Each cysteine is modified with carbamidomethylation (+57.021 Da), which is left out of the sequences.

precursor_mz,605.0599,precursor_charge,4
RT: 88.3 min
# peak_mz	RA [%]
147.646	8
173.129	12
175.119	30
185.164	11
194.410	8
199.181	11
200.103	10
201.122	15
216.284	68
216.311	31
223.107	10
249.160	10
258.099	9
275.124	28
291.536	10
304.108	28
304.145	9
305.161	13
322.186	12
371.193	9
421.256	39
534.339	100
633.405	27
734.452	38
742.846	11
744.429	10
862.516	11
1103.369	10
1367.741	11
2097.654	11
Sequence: HHSDFLSHYFGGVAQTVLVFR
Probability correct: 90%
Precursor error: +1.2 ppm; Measured neutral mass: 2416.210 Da; Order not fixed by the main ion series: S3-A14
Identified fragments: 173.129 [int(LS-CO)] | 175.119 [y1] | 200.103 [int(AQ)] | 201.122 [int(LS)] | 275.124 [b2] | 305.161 [y2-NH3] | 322.186 [y2] | 421.256 [y3] | 534.339 [y4] | 633.405 [y5] | 734.452 [y6] | 862.516 [y7]

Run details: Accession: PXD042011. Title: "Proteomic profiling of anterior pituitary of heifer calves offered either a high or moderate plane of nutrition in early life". Organism of origin: Bos taurus. The study asks how an enhanced plane of nutrition in early life affects the anterior pituitary proteome of heifer calves. Calves were fed a high or moderate plane of nutrition from 3 to 21 weeks of age. Anterior pituitary tissue was then harvested for label-free proteomics. Frozen pituitary tissue was bead-homogenised and the protein extracted, then digested with the PreOmics iST kit. Label-free LC-MS/MS used an M-Class UPLC coupled to a Q Exactive HF-X in random order. Proteins were quantified with MaxQuant. Conditions of this sample: material: anterior pituitary; time: 21 weeks of age. Digestion enzyme: trypsin. Ion dissociation was performed by HCD.